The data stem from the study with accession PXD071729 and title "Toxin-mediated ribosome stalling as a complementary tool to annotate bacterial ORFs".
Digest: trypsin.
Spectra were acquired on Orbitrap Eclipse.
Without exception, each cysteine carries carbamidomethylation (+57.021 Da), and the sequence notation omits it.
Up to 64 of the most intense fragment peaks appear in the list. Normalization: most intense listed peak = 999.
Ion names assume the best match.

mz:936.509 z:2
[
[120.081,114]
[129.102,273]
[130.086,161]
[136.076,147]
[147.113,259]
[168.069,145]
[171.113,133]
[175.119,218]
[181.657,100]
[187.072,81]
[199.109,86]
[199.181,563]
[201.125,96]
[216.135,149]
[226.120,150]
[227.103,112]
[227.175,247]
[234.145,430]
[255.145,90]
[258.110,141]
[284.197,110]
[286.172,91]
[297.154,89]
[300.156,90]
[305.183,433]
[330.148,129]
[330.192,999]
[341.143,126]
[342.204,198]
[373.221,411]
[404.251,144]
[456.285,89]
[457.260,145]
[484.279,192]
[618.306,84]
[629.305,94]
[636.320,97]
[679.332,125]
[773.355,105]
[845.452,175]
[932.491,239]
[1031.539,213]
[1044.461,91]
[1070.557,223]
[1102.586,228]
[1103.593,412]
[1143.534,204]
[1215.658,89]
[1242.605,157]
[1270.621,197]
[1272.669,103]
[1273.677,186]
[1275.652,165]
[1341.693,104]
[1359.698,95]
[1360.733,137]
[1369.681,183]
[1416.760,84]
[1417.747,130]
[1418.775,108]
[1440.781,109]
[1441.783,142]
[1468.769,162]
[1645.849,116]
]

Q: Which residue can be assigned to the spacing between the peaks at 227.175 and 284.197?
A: Taking the difference yields 57.022, in agreement with glycine (G), residue mass 57.021.

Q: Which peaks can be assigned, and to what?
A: 199.181 a2, 305.183 y3, 234.145 y2, 1103.593 y10, 129.102 y1-H2O, 147.113 y1, 227.175 b2, 1270.621 b12, 484.279 b5, 1369.681 b13, 1275.652 y12, 1468.769 b14, 130.086 y1-NH3, 216.135 y2-H2O, 404.251 y4, 1441.783 y14-H2O, 258.110 int. GEA, 1645.849 y16, 284.197 b3, 300.156 int. LGE, 456.285 a5

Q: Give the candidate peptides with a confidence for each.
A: ILGEALGDDRTEVVVASK
Posterior probability: 99%

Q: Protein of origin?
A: Uncharacterized oxidoreductase Rv2298 (Rv2298, P9WQA7), residues 67 to 84.

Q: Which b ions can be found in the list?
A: b2, b3, b5, b12, b13 and b14.

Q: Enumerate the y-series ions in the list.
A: y1, y2, y3, y4, y10, y12 and y16.

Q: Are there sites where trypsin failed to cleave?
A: Count: 1. Location: after R10.